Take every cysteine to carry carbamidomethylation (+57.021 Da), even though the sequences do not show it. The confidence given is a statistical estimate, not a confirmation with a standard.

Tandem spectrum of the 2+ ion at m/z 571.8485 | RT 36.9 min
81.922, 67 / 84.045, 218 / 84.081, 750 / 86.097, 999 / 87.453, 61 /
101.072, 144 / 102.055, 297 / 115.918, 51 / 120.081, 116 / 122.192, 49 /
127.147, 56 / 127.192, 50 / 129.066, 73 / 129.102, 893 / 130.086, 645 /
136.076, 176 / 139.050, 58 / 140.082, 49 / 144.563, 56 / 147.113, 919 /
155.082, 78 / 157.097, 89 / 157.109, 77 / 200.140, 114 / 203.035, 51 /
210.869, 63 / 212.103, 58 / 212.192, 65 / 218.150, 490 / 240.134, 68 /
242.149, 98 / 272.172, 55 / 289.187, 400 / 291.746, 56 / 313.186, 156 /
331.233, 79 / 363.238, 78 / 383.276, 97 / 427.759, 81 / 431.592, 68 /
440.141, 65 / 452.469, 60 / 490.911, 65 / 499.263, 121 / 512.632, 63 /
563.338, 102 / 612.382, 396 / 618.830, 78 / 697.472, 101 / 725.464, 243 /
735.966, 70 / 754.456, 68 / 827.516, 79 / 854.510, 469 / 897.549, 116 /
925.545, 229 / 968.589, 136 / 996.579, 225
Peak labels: y1 +K = 147.113; y2 +A = 218.150; y3 +A = 289.187; b3 +RLL = 383.276; b5 +TQ = 612.382; b6 +L = 725.464; b6(2+) = 363.238; b7 +E = 854.510; b7(2+) = 427.759; b8 +A = 925.545; b9 +A = 996.579; y1-H2O = 129.102; y1-NH3 = 130.086; y2-H2O = 200.140; a6 = 697.472; a8 = 897.549; a9 = 968.589; p-NH3(2+) = 563.338; internal QL = 242.149; immonium E-H2O = 84.045; immonium K-NH3 = 84.081; immonium L/I = 86.097; immonium Q = 101.072; immonium E = 102.055
Candidate: RLLTQLEAAK (confident)
Modifications: none
Precursor mass error: +0.5 ppm
Share of listed intensity explained: 77%
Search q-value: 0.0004
Source protein: Dynactin 2 (p50) (dctn2, A0A8C4FBU0)
Taxon: Dicentrarchus labrax
Neutral mass: 1141.682 Da
Stretches of unproven order: R1-L3, T4-Q5

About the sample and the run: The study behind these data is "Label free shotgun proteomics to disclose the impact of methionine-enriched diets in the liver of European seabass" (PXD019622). Derived from Dicentrarchus labrax. Conditions of this sample: material: liver; time: 85 days of feeding. Digestion was done with trypsin. Instrument of acquisition: Q Exactive.